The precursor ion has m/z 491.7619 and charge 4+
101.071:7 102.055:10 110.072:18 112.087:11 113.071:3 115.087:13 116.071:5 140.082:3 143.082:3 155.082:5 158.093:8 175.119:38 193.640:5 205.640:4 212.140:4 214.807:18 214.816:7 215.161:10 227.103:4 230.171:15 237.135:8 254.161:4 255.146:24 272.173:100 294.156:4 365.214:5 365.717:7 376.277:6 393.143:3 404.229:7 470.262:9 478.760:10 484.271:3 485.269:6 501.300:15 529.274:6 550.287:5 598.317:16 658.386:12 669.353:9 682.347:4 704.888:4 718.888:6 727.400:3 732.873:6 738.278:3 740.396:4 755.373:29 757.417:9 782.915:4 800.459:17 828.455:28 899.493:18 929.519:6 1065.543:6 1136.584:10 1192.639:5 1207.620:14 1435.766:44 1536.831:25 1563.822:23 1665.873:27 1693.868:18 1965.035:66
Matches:
1) [+229.1629]-RDGGAAAAGPRPEQEPR: 99%
PTMs: a TMT 6/10/11-plex tag on the N-terminus
Elemental formula: C78[13C]4H135N28[15N]O27
Mass error: -0.1 ppm
Explained intensity: 62%
Bond coverage: 11 of 16
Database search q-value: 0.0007
Protein: E3 ubiquitin-protein ligase RNF169 (RNF169, Q8NCN4)
Protein positions: 145-161
Protein's organism: Homo sapiens
Neutral mass: 1963.018 Da
Stretches of unproven order: G3-A6, P10-R11, P12-E13
Fragment assignments:
175.119  y1+
272.173  y2+
529.274  y4+
755.373  y6+
1065.543  y9+
1136.584  y10+
1207.620  y11+
193.640  b1++
501.300  b2+
757.417  b6+
828.455  b7+
899.493  b8+
478.760  b9++
1435.766  b13+
1563.822  b14+
158.093  y1-NH3+
254.161  y2-H2O+
255.146  y2-NH3+
484.271  b2-NH3+
598.317  b4-NH3+
669.353  b5-NH3+
740.396  b6-NH3+
1192.639  b11-NH3+
800.459  a7+
115.087  internal-AA-CO
143.082  internal-AA
155.082  internal-GP
227.103  internal-PE
101.071  imm(Q)
102.055  imm(E)
112.087  imm(R-NH3)
230.171  intact tag

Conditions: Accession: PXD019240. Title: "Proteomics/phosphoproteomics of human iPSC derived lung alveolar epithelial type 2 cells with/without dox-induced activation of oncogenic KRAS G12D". This sample is of Homo sapiens origin. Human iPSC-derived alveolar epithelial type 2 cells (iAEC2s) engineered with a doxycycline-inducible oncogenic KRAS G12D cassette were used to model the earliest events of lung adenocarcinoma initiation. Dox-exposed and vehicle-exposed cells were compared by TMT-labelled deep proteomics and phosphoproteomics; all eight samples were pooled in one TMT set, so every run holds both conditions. Experimental condition: strain: iPSC line with NKX2-1 GFP and SFTPC tdTomato reporters; material: iPSC-derived alveolar epithelial type 2 cells; genotype: doxycycline-inducible KRAS G12D in AAVS1; extract: whole proteome; tmt mix: doxycycline vs vehicle. The peptides come from proteins digested with trypsin. MS/MS acquired on Q Exactive HF-X. Fragments with a clear isotope pattern were recalculated as singly charged ions.